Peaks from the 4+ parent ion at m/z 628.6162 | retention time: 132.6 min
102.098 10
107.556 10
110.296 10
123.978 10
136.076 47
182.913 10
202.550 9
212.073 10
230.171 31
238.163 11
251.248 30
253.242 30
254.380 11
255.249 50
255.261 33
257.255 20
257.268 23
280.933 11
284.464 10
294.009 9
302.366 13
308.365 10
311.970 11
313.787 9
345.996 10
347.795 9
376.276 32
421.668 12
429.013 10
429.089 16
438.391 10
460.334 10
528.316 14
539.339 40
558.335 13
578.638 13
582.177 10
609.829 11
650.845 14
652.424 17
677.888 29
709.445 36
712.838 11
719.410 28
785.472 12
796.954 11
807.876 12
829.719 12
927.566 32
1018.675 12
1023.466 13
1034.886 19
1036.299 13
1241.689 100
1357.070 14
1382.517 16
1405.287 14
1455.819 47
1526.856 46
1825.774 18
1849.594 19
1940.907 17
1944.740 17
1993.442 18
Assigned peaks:
376.276 → y1 +K[+229.1629]
539.339 → y2 +Y
652.424 → y3 +L
709.445 → y4 +G
927.566 → b4
528.316 → b5²⁺ +Q
1241.689 → b7 +GE
677.888 → b8²⁺ +L
1455.819 → b9 +T
1526.856 → b10 +A
719.410 → b9-H2O²⁺
136.076 → Y immonium
230.171 → intact tag
Sequences that fit:
  [+229.1629]-QK[+229.1629]PDQGELTALYGLYK[+229.1629], 0.99
PTMs: a TMT 6/10/11-plex tag on the N-terminus, a TMT 6/10/11-plex tag on K2 and a TMT 6/10/11-plex tag on K16 | Molecular formula: C107[13C]12H190N23[15N]3O32 | Share of listed intensity explained: 40% | Bond coverage: 10 of 15 | Neutral mass: 2510.436 Da | Order not shown by the fragments: Q1-D4, G6-E7, L11-Y12

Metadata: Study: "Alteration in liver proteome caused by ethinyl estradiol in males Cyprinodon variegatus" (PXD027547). The sample under study is from Cyprinodon variegatus. Sample conditions: run type: fraction series; material: liver; sex: male; TMT mix: 5 ethinyl estradiol 100 ng/L pools and 5 solvent control (DMSO) pools; time: 7 days exposure. For digestion, trypsin was used. Tandem mass spectra were obtained on LTQ Orbitrap Elite.